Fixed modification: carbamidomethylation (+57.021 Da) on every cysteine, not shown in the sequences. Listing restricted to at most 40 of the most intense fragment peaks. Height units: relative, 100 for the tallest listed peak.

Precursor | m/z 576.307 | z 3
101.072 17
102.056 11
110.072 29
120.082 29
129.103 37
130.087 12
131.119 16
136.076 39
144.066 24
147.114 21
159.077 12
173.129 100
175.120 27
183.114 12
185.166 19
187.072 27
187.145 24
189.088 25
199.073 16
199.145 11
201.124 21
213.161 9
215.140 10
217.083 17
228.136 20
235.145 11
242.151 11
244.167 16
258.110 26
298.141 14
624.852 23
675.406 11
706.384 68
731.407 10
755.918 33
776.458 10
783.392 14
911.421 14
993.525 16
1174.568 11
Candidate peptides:
* DTVYVRPQSYIVMR, strong
Modified residues: none; Molecular formula: C77H123N21O22S; Matched intensity: 34%; Bonds covered: 5 of 13; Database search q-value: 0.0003; Order not fixed by the main ion series: D1-T2, V5-R6, P7-M13
Assignments: 175.12 [y1] | 993.53 [y8] | 624.85 [y10^2] | 706.38 [y11^2] | 755.92 [y12^2] | 217.08 [b2] | 199.07 [b2-H2O] | 298.14 [b3-H2O] | 189.09 [a2] | 101.07 [immonium Q] | 136.08 [immonium Y]

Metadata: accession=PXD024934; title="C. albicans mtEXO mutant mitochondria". organism=Candida albicans. Conditions of this sample: material: isolated mitochondria; extract: FASP trypsin digest. Cleavage enzyme: trypsin. These are HCD spectra acquired on LTQ Orbitrap Elite.